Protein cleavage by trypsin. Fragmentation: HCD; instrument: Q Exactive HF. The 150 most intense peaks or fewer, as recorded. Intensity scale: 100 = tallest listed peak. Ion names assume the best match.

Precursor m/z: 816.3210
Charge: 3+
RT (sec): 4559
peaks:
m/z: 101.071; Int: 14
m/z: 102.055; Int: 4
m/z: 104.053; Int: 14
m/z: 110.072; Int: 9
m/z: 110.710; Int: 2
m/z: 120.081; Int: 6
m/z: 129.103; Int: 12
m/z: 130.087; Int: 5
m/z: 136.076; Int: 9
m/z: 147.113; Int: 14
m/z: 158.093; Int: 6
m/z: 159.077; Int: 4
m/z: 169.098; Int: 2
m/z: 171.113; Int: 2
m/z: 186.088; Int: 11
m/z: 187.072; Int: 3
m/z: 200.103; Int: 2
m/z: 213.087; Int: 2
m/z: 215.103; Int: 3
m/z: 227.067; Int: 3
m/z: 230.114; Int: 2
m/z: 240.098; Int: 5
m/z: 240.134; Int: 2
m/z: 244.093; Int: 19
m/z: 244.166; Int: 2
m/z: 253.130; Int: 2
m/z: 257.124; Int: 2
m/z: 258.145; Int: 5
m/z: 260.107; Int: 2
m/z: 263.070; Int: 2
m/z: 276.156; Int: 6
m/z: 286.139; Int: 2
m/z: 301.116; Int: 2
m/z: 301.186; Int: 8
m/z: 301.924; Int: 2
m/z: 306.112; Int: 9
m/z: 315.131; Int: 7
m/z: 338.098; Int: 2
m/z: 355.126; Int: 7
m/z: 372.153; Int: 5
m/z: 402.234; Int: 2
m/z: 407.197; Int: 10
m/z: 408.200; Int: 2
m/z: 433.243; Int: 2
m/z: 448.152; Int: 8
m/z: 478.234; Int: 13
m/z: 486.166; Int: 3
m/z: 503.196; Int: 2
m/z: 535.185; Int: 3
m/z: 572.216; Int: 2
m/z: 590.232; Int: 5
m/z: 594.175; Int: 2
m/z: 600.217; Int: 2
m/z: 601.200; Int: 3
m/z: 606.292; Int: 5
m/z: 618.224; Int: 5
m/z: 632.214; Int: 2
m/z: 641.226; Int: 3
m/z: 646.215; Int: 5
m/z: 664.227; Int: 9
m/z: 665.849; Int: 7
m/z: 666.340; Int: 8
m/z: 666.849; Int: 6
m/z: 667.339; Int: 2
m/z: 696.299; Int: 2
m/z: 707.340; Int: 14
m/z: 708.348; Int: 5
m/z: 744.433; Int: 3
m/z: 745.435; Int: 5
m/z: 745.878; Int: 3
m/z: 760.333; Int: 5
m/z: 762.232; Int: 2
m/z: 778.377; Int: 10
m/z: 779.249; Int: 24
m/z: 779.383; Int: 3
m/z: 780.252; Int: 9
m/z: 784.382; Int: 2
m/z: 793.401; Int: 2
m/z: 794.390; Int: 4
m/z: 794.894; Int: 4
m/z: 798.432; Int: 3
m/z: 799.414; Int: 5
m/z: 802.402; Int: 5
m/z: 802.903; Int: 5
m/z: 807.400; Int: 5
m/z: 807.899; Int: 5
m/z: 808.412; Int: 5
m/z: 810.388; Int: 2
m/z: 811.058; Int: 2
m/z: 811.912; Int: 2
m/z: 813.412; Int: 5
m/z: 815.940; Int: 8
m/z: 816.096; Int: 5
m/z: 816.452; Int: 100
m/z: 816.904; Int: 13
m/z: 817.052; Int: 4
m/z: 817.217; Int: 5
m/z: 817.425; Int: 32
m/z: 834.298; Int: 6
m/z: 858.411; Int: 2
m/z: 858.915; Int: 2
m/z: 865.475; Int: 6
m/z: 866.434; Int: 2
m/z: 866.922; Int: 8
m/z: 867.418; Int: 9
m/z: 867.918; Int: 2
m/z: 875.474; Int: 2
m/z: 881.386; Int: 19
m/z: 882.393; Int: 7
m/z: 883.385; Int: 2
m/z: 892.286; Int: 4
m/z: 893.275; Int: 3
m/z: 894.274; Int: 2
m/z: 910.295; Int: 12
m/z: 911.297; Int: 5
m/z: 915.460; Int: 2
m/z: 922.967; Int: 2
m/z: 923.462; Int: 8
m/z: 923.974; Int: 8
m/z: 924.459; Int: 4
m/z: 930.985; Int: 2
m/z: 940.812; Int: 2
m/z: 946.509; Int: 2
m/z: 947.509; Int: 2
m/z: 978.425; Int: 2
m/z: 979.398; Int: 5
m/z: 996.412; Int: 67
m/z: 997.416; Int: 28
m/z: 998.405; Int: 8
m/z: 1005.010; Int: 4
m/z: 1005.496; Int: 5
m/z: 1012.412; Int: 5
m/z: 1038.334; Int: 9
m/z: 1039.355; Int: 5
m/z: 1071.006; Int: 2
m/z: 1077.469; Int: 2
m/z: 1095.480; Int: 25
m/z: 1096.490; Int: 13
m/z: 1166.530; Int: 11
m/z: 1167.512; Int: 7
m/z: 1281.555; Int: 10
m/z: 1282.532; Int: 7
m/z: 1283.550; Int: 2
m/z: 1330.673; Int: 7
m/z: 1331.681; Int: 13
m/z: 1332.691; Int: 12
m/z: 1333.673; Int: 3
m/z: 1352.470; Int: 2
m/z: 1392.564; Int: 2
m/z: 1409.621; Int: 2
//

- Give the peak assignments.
  147.113 -> y1, 276.156 -> y2, 407.197 -> y3, 478.234 -> y4, 606.292 -> y5, 707.340 -> y6, 778.377 -> y7, 881.386 -> y8, 996.412 -> y9, 1095.480 -> y10, 1166.530 -> y11, 1281.555 -> y12, 1409.621 -> y13, 186.088 -> b2, 301.116 -> b3, 448.152 -> b4, 535.185 -> b5, 664.227 -> b6, 779.249 -> b7, 910.295 -> b8, 1352.470 -> b12, 129.103 -> y1-H2O, 130.087 -> y1-NH3, 258.145 -> y2-H2O, 979.398 -> y9-NH3, 1077.469 -> y10-H2O, 1392.564 -> y13-NH3, 760.333 -> y14-H2O++, 646.215 -> b6-H2O, 762.232 -> b7-NH3, 892.286 -> b8-H2O, 893.275 -> b8-NH3, 158.093 -> a2, 159.077 -> internal-AD-CO, 171.113 -> internal-AV, 187.072 -> internal-AD, 200.103 -> internal-QA, 215.103 -> internal-VD, 230.114 -> internal-TQ, 244.093 -> internal-QD, 257.124 -> internal-QQ, 260.107 -> internal-MQ, 263.070 -> internal-DM(+15.99), 286.139 -> internal-DAV, 315.131 -> internal-QDA, 372.153 -> internal-QQD, 503.196 -> internal-DMQQ, 101.071 -> immonium Q, 102.055 -> immonium E, 104.053 -> immonium M, 408.200 -> y3 iso1, 708.348 -> y6 iso1, 779.383 -> y7 iso1, 780.252 -> b7 iso1, 882.393 -> y8 iso1, 894.274 -> b8-NH3 iso1, 911.297 -> b8 iso1, 997.416 -> y9 iso1, 1096.490 -> y10 iso1

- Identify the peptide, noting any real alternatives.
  {"NADM(+15.99)SEDMQQDAVDCATQAMEK": "99%"}